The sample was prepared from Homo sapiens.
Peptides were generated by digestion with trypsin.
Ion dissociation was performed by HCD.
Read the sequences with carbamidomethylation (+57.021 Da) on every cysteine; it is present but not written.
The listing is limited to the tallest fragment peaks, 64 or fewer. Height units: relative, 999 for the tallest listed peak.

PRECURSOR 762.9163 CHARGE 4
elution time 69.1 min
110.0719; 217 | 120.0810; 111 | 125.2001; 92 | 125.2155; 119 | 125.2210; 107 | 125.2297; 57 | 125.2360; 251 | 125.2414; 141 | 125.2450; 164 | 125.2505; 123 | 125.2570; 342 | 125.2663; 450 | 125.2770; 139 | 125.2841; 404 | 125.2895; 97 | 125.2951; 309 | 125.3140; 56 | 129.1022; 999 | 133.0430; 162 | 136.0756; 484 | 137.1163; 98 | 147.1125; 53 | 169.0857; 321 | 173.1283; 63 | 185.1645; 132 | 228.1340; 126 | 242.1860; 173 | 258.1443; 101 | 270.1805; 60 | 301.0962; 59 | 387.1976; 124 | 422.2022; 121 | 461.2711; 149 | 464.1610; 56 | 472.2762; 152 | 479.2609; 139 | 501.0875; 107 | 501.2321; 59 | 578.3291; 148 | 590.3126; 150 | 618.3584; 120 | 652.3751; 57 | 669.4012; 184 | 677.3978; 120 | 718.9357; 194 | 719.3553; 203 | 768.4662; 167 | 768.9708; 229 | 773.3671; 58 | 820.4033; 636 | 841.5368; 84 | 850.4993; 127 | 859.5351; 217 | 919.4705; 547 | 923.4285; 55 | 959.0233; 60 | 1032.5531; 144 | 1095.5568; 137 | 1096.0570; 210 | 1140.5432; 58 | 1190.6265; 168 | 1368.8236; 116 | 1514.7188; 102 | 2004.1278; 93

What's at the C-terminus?
K, lysine.

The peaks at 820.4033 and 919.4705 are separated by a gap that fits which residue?
That is a gap of 99.0672, so it matches valine (V) (residue mass 99.0684).

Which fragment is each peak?
147.11 -> y(1), 461.27 -> y(4), 590.31 -> y(5), 719.36 -> y(6), 820.40 -> y(7), 919.47 -> y(8), 1032.55 -> y(9), 1190.63 -> y(11), 1095.56 -> y(20)++, 242.19 -> b(2), 859.54 -> b(7), 669.40 -> b(12)++, 718.94 -> b(13)++, 768.47 -> b(14)++, 129.10 -> y(1)-H2O, 258.14 -> y(2)-H2O, 270.18 -> GLV internal, 479.26 -> PPNGL internal, 578.33 -> PPNGLV internal, 133.04 -> immonium C(cam), 136.08 -> immonium Y, 768.97 -> b(14)++ iso1, 1096.06 -> y(20)++ iso1

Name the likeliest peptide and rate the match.
1) LKLYNKVPPNGLVVYCGTIVTEEGKEK [very high]

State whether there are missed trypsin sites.
3; cleavage was missed after K2, K6 and K25.

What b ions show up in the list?
b2, b7, b12, b13 and b14.

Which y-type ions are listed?
y1, y4, y5, y6, y7, y8, y9, y11 and y20.